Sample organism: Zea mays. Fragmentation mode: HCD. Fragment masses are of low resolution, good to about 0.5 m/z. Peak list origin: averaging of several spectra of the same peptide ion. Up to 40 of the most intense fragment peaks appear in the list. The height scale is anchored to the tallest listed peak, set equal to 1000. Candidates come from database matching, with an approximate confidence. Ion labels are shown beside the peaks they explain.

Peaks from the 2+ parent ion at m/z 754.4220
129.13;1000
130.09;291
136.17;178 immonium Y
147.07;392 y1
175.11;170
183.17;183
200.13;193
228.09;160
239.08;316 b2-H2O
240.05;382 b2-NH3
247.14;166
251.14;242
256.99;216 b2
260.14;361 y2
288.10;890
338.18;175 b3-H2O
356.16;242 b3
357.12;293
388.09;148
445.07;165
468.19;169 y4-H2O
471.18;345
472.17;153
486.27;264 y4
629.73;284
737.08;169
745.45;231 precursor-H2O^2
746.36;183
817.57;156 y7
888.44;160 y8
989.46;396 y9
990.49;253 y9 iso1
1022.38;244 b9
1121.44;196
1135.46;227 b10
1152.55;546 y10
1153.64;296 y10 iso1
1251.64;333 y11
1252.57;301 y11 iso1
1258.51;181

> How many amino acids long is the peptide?
13 residues in total.

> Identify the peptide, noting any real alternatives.
KQVYTATDDLLLK - 0.99

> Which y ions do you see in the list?
y1, y2, y4, y7, y8, y9, y10 and y11.

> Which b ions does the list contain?
b2, b3, b9 and b10.